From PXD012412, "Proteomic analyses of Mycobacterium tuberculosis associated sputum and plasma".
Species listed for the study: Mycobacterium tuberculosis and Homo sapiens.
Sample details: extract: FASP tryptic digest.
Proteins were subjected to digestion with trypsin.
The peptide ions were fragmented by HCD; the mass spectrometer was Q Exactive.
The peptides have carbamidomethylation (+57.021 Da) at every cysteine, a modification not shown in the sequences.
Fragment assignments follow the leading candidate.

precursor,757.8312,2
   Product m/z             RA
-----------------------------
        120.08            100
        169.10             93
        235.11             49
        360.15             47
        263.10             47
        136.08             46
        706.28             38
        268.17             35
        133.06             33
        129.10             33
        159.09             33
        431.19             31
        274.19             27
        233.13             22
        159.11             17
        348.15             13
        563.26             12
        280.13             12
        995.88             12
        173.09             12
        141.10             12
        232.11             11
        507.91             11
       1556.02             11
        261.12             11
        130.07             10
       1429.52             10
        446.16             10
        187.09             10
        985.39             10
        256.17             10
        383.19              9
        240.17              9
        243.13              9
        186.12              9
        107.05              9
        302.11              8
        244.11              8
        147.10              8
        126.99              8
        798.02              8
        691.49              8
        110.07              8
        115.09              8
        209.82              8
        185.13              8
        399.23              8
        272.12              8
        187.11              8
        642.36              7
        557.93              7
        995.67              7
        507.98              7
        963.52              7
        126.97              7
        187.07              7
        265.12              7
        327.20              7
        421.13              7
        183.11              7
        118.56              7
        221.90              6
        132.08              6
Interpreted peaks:
m/z 133.06: y1 +N
m/z 280.13: y2 +F
m/z 985.39: y8
m/z 263.10: b2 +DF
m/z 360.15: b3 +P
m/z 431.19: b4 +A
m/z 235.11: a2
m/z 268.17: internal-PAV
m/z 348.15: internal-PYS
m/z 446.16: internal-SGWD
m/z 706.28: internal-PYSGWD
m/z 120.08: Imm-F
m/z 136.08: Imm-Y
m/z 159.09: Imm-W
Best candidate: DFPAVPYSGWDFN [0.99]
Share of listed intensity explained: 47%
Precursor neutral mass: 1513.648 Da